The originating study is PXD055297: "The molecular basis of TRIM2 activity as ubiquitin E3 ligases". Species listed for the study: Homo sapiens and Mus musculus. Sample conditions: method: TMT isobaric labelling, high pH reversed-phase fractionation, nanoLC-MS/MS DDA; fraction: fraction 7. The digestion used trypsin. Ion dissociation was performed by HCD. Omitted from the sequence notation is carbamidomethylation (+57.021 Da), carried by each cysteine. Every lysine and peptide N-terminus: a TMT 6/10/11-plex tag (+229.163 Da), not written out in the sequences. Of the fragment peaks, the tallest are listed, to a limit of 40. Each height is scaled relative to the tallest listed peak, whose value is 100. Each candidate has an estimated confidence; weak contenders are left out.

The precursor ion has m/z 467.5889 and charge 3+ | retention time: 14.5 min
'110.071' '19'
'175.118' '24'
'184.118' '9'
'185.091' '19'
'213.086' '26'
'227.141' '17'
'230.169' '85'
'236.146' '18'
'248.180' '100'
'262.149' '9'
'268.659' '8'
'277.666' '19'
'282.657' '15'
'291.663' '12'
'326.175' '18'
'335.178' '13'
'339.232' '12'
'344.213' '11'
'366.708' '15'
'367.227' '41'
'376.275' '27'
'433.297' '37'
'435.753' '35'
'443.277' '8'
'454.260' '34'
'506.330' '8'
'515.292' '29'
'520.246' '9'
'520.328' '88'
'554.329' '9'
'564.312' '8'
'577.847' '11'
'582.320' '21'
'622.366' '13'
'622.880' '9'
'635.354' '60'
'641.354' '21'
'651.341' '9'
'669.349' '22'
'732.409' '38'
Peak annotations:
110.071 → imm. H
184.118 → b1(2+)
185.091 → int SP
213.086 → int PD
230.169 → intact tag
282.657 → b3-H2O(2+)
291.663 → b3(2+)
326.175 → b4-H2O(2+)
335.178 → b4(2+)
339.232 → a1
366.708 → y5(2+)
367.227 → b1
376.275 → y1
433.297 → y2
454.260 → b2
520.328 → y3
554.329 → a3
564.312 → b3-H2O
582.320 → b3
635.354 → y4
641.354 → a4
651.341 → b4-H2O
669.349 → b4
732.409 → y5
Best match: HSQSPDSGK - 99%
Precursor mass error: -0.9 ppm | Intensity explained: 67% | Bond coverage: 8 of 8 | Source protein: Cingulin (Cgn, P59242) | Residues: 442-450 | Protein's organism: Mus musculus | Measured neutral mass: 1399.745 Da